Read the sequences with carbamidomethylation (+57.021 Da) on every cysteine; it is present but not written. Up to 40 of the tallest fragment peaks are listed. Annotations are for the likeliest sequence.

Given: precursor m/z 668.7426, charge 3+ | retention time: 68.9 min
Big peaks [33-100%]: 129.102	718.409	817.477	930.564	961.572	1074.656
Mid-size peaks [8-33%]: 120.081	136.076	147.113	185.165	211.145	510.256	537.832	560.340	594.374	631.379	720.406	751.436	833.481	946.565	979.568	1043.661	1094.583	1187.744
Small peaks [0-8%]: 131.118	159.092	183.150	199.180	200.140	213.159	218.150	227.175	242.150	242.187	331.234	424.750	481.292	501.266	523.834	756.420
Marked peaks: 147.113: y1 +K | 218.150: y2 +A | 331.234: y3 +L | 560.340: y5 +TQ | 631.379: y6 +A | 718.409: y7 +S | 817.477: y8 +V | 930.564: y9 +L | 242.187: b2 +KL | 751.436: b7 | 424.750: b8++ +P | 961.572: b9 +L | 481.292: b9++ | 1074.656: b10 +L | 537.832: b10++ | 1187.744: b11 +L | 594.374: b11++ | 129.102: y1-H2O | 200.140: y2-H2O | 183.150: int LP-CO | 185.165: int LV-CO | 199.180: int LL-CO | 211.145: int LP | 213.159: int LV | 227.175: int LL | 242.150: int QL | 510.256: int PPVSE
Sequences that fit:
1) KLPPVSEPLLLVSATQLAK - confident, 99%
Mods: none | Calculated monoisotopic mass: 2003.2031 Da | Precursor mass error: +1.4 ppm | Matched intensity: 83% | Bonds covered: 12 of 18 | Species: Scophthalmus maximus | Measured neutral mass: 2003.206 Da | Residues whose order the peaks leave open: K1-L2, P3-E7, T15-Q16

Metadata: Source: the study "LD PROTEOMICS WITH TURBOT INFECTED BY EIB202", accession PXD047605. The analysed material came from Scophthalmus maximus. Conditions of this sample: material: liver lipid droplets; time: 48 hours post-injection; treatment: PBS injection (control). Proteolytic enzyme: trypsin. Instrument used: Q Exactive HF. Fragmentation used: HCD.